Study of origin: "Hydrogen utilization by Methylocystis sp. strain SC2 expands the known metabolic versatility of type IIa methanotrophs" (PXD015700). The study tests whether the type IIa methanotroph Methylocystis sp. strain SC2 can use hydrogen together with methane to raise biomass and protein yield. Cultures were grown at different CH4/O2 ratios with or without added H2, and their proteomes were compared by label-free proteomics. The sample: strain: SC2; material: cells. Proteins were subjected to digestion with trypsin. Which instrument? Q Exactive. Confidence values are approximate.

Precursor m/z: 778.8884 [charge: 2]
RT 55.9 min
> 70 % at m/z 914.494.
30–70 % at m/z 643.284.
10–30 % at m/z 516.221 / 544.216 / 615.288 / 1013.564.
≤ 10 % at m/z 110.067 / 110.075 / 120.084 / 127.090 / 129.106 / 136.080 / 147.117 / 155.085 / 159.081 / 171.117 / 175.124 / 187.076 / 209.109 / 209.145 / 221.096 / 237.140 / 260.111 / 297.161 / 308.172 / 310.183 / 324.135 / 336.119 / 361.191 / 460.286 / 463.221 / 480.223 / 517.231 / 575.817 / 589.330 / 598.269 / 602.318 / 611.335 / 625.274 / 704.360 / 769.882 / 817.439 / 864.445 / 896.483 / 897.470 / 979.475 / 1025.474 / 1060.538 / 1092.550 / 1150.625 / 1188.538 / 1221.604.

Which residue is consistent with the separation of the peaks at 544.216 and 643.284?
The difference is 99.068, which corresponds to valine (V), residue mass 99.068.

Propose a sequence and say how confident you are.
  YGDAHVPLDEALTR	very strong, 99%

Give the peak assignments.
- int AHV, 308.172
- b3, 336.119
- y4, 460.286
- a5, 516.221
- b5, 544.216
- y10++, 575.817
- y5, 589.330
- y11++, 611.335
- a6, 615.288
- b6-H2O, 625.274
- b6, 643.284
- y6, 704.360
- p-H2O++, 769.882
- y7, 817.439
- y8-H2O, 896.483
- y8-NH3, 897.470
- y8, 914.494
- y9, 1013.564
- y10, 1150.625

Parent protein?
Imidazoleglycerol-phosphate dehydratase (hisB, A0A9W6GSS8, Methylocystis echinoides), residues 91 to 104 (not unique: other genes encoding it, 1).